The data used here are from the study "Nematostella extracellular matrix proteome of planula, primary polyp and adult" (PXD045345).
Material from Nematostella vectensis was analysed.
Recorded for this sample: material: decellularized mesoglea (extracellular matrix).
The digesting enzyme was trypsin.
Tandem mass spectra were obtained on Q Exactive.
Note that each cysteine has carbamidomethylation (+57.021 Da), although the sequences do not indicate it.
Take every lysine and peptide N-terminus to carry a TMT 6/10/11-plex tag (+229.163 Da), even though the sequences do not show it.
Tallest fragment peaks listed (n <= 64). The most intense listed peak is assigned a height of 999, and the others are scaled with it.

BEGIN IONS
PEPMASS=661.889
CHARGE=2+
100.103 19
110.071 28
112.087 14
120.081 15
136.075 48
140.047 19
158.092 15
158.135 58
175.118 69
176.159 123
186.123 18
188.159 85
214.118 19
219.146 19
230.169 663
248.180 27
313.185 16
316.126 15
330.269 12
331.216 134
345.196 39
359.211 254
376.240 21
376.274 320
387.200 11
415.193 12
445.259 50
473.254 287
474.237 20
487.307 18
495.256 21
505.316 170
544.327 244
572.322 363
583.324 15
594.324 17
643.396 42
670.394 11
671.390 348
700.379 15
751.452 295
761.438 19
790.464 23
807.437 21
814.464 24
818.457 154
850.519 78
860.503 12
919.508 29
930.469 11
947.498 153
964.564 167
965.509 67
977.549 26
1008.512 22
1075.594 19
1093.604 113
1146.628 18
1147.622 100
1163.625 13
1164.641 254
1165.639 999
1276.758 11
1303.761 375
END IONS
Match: ENVVFEK
Reliability: confident, 98%
From protein: ADF-H domain-containing protein (NEMVEDRAFT_v1g236923, A7S4X7)
Position in protein: 36-42
Protein's organism: Nematostella vectensis
Observed mass: 1321.763 Da
Fragment ions:
* 120.081 = imm(F)
* 186.123 = int NV-CO
* 214.118 = int NV
* 230.169 = whole tag
* 313.185 = int NVV
* 331.216 = a_1
* 359.211 = b_1
* 376.274 = y_1
* 445.259 = a_2
* 473.254 = b_2
* 487.307 = y_2-H2O
* 505.316 = y_2
* 544.327 = a_3
* 572.322 = b_3
* 643.396 = a_4
* 671.390 = b_4
* 751.452 = y_4
* 790.464 = a_5
* 818.457 = b_5
* 850.519 = y_5
* 919.508 = a_6
* 930.469 = b_6-NH3
* 947.498 = b_6
* 964.564 = y_6